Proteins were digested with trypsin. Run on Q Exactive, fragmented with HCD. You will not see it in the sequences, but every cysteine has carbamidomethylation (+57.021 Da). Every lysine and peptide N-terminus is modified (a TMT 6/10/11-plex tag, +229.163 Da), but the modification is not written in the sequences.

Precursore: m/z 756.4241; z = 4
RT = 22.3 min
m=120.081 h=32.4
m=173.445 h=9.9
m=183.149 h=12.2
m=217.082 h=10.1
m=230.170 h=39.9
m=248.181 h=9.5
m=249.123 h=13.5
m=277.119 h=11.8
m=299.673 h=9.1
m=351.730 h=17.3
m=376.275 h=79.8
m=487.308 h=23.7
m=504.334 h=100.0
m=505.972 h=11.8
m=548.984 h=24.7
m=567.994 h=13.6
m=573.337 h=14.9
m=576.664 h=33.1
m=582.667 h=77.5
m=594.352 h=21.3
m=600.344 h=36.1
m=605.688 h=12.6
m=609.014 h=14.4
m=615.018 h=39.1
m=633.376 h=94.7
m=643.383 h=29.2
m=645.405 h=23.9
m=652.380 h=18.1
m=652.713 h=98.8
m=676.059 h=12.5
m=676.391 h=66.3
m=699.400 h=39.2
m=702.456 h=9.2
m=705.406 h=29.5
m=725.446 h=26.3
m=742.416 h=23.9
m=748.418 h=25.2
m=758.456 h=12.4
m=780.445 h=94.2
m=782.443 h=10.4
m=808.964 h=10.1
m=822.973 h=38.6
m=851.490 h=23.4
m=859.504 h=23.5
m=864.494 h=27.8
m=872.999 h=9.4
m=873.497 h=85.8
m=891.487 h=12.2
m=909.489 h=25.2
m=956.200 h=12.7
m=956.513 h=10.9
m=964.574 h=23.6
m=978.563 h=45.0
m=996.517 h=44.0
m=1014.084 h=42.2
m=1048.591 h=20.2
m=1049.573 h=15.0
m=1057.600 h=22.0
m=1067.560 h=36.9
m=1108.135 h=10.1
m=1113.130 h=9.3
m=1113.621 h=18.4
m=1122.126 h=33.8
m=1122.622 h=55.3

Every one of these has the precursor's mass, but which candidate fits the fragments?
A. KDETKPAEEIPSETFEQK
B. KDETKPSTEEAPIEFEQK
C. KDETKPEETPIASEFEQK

C, KDETKPEETPIASEFEQK.

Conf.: firm, 99%
Peak labels: 120.081 Imm-F; 217.082 int SE; 230.170 intact tag; 249.123 int EF-CO; 277.119 int EF; 351.730 b2^2; 376.275 y1; 487.308 y2-NH3; 504.334 y2; 505.972 b7^3; 548.984 b8^3; 582.667 b9^3; 615.018 b10^3; 633.376 y3; 645.405 b5^2; 652.713 b11^3; 676.391 b12^3; 702.456 b2; 705.406 b13^3; 748.418 b14^3; 758.456 b7^2; 780.445 y4; 822.973 b8^2; 864.494 b9-H2O^2; 873.497 b9^2; 909.489 y5; 978.563 b11^2; 996.517 y6; 1014.084 b12^2; 1048.591 b13-H2O^2; 1057.600 b13^2; 1067.560 y7; 1122.126 b14^2; 1122.622 b14^2 13C